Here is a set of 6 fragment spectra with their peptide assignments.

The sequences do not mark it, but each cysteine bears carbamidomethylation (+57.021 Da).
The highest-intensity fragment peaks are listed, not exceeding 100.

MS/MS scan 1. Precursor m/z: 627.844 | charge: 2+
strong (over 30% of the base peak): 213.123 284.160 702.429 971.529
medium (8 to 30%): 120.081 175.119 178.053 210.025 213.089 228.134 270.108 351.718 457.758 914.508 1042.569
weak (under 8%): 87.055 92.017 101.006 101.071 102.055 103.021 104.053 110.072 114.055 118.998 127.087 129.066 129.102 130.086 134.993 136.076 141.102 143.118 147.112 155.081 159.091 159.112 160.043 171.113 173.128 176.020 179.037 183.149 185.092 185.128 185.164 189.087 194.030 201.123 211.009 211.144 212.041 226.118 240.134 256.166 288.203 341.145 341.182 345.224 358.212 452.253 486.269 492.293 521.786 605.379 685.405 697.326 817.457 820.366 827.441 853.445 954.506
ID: [+42.0106]-AVAGPDPLFGLR
Confidence: very high
Explained intensity: 85%
Fragment assignments:
175.119 y1 +R
288.203 y2 +L
345.224 y3 +G
492.293 y4 +F
605.379 y5 +L
702.429 y6 +P
351.718 y6++
817.457 y7 +D
914.508 y8 +P
457.758 y8++
971.529 y9 +G
486.269 y9++
1042.569 y10 +A
521.786 y10++
114.055 b1 +[+42.0106]-A
213.123 b2 +V
284.160 b3 +A
341.182 b4 +G
685.405 y6-NH3
954.506 y9-NH3
185.128 a2
256.166 a3
101.071 internal-AG-CO
127.087 internal-GP-CO
129.066 internal-AG
143.118 internal-VA-CO
155.081 internal-GP
171.113 internal-VA
183.149 internal-PL-CO
185.092 internal-PD-CO
211.144 internal-PL
213.089 internal-PD
226.118 internal-AGP
228.134 internal-VAG
270.108 internal-GPD
341.145 internal-AGPD
358.212 internal-PLF
120.081 imm. F

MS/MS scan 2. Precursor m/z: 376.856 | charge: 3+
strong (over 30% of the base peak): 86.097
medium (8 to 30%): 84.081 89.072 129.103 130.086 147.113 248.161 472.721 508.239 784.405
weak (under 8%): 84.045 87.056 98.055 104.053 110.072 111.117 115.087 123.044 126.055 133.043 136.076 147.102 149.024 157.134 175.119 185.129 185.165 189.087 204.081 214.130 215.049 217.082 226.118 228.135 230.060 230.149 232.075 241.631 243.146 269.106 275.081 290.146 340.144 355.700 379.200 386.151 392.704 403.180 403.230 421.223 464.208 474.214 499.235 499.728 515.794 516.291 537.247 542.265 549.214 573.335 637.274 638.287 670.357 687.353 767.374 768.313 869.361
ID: IACNKYMTK
Confidence: very high
Explained intensity: 79%
Fragment assignments:
147.113 y1 +K
248.161 y2 +T
379.200 y3 +M
542.265 y4 +Y
670.357 y5 +K
784.405 y6 +N
392.704 y6++
472.721 y7++ +C
508.239 y8++ +A
185.129 b2 +IA
129.103 y1-H2O
130.086 y1-NH3
230.149 y2-H2O
767.374 y6-NH3
464.208 y7-NH3++
499.235 y8-H2O++
499.728 y8-NH3++
157.134 a2
204.081 internal-AC-CO
232.075 internal-AC
243.146 internal-NK
275.081 internal-CN
403.180 internal-CNK
474.214 internal-ACNK
537.247 internal-NKYM
84.081 imm. K-NH3
86.097 imm. L/I
87.056 imm. N
104.053 imm. M
133.043 imm. C(cam)
136.076 imm. Y

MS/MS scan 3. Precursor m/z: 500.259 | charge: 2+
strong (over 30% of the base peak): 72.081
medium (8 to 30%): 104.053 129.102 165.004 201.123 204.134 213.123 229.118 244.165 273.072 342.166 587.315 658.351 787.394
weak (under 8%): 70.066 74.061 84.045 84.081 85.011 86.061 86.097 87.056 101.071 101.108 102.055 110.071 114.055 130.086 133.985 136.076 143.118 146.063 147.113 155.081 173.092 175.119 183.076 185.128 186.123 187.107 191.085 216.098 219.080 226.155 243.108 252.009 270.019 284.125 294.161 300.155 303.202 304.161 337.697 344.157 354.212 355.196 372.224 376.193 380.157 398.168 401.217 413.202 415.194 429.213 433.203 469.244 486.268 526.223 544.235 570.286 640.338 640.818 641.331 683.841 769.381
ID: [+42.0106]-AVEATNQPK
Confidence: very high
Explained intensity: 74%
Fragment assignments:
147.113 y1 +K
244.165 y2 +P
372.224 y3 +Q
486.268 y4 +N
587.315 y5 +T
294.161 y5++
658.351 y6 +A
787.394 y7 +E
114.055 b1 +[+42.0106]-A
213.123 b2 +V
342.166 b3 +E
413.202 b4 +A
129.102 y1-H2O
130.086 y1-NH3
226.155 y2-H2O
354.212 y3-H2O
355.196 y3-NH3
469.244 y4-NH3
570.286 y5-NH3
640.338 y6-H2O
641.331 y6-NH3
769.381 y7-H2O
86.061 a1
185.128 a2
155.081 internal-AT-H2O
173.092 internal-AT
201.123 internal-VE-CO
216.098 internal-TN
229.118 internal-VE
243.108 internal-NQ
300.155 internal-VEA
344.157 internal-TNQ
415.194 internal-ATNQ
70.066 imm. P
72.081 imm. V
74.061 imm. T
84.045 imm. E-H2O
84.081 imm. K-NH3
87.056 imm. N
101.071 imm. Q
101.108 imm. K
102.055 imm. E

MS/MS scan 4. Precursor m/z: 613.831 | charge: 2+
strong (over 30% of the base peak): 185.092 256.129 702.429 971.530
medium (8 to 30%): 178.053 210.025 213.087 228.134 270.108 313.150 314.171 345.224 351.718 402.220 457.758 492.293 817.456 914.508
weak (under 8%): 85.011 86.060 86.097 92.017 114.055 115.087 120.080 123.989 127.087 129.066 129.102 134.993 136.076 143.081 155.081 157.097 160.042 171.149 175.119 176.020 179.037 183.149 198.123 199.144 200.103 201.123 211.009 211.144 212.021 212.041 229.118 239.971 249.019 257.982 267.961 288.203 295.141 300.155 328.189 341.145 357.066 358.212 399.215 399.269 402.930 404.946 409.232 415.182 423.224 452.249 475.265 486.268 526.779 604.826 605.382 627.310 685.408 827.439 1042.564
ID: [+42.0106]-AAAGPDPLFGLR
Confidence: very high
Explained intensity: 80%
Fragment assignments:
175.119 y1 +R
288.203 y2 +L
345.224 y3 +G
492.293 y4 +F
605.382 y5 +L
702.429 y6 +P
351.718 y6++
817.456 y7 +D
409.232 y7++
914.508 y8 +P
457.758 y8++
971.530 y9 +G
486.268 y9++
1042.564 y10 +A
114.055 b1 +[+42.0106]-A
185.092 b2 +A
256.129 b3 +A
313.150 b4 +G
475.265 y4-NH3
685.408 y6-NH3
295.141 b4-H2O
86.060 a1
157.097 a2
228.134 a3
604.826 parent-H2O++
115.087 internal-AA-CO
127.087 internal-GP-CO
129.066 internal-AG
143.081 internal-AA
155.081 internal-GP
183.149 internal-PL-CO
200.103 internal-AAG
211.144 internal-PL
213.087 internal-PD
270.108 internal-GPD
341.145 internal-AGPD
358.212 internal-PLF
423.224 internal-PDPL
627.310 internal-PDPLFG
86.097 imm. L/I
120.080 imm. F

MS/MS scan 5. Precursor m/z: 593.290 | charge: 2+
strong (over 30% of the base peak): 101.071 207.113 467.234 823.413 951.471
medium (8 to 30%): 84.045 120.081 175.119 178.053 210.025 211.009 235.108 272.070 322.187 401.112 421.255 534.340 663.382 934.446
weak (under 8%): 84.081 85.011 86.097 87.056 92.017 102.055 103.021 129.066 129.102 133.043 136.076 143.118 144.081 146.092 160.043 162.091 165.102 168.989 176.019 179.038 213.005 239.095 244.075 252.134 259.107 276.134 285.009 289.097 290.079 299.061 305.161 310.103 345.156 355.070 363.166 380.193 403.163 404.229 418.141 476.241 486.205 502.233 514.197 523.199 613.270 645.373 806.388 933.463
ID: SFQCELVFR
Confidence: very high
Explained intensity: 80%
Fragment assignments:
175.119 y1 +R
322.187 y2 +F
421.255 y3 +V
534.340 y4 +L
663.382 y5 +E
823.413 y6 +C
951.471 y7 +Q
476.241 y7++
235.108 b2 +SF
363.166 b3 +Q
523.199 b4 +C
305.161 y2-NH3
404.229 y3-NH3
645.373 y5-H2O
806.388 y6-NH3
933.463 y7-H2O
934.446 y7-NH3
467.234 y7-H2O++
345.156 b3-H2O
207.113 a2
272.070 internal-CE-H2O
276.134 internal-FQ
289.097 internal-QC
290.079 internal-CE
403.163 internal-CEL
418.141 internal-QCE
502.233 internal-CELV
84.045 imm. E-H2O
86.097 imm. L/I
101.071 imm. Q
102.055 imm. E
120.081 imm. F
133.043 imm. C(cam)

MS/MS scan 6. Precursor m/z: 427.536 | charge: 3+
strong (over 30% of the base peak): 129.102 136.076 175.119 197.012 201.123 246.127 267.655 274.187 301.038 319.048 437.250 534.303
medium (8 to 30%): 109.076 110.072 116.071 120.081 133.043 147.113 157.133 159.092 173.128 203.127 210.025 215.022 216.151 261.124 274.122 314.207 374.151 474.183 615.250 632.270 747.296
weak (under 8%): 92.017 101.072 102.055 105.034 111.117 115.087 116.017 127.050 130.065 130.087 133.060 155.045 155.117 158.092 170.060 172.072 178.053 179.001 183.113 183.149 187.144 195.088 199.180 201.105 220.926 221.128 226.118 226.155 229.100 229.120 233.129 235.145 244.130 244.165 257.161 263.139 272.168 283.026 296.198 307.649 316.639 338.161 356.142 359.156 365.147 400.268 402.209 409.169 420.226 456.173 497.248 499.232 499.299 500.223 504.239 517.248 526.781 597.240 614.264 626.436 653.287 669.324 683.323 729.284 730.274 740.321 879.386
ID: CLKDDDPYVR
Confidence: very high
Explained intensity: 48%
Fragment assignments:
175.119 y1 +R
274.187 y2 +V
437.250 y3 +Y
534.303 y4 +P
267.655 y4++
879.386 y7 +DDD
504.239 y8++ +K
274.122 b2 +CL
517.248 b4 +KD
632.270 b5 +D
316.639 b5++
747.296 b6 +D
374.151 b6++
158.092 y1-NH3
257.161 y2-NH3
420.226 y3-NH3
499.232 b4-H2O
614.264 b5-H2O
615.250 b5-NH3
729.284 b6-H2O
730.274 b6-NH3
365.147 b6-H2O++
133.043 a1
246.127 a2
233.129 internal-PY-CO
235.145 internal-YV-CO
244.130 internal-KD
261.124 internal-PY
263.139 internal-YV
359.156 internal-KDD
474.183 internal-KDDD
136.076 imm. Y

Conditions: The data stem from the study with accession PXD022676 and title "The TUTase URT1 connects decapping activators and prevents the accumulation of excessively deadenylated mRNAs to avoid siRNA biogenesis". The sample analysed here came from Nicotiana tabacum. The study asks which decay factors associate with the Arabidopsis uridyltransferase URT1 through its M1 motif. Myc-tagged, catalytically inactive URT1 (D491/3A) and its M1-motif mutant were transiently expressed in Nicotiana benthamiana leaves. After formaldehyde crosslinking the co-purifying proteins were compared by anti-myc immunoprecipitation and LC-MS/MS. Instrument used: Q Exactive.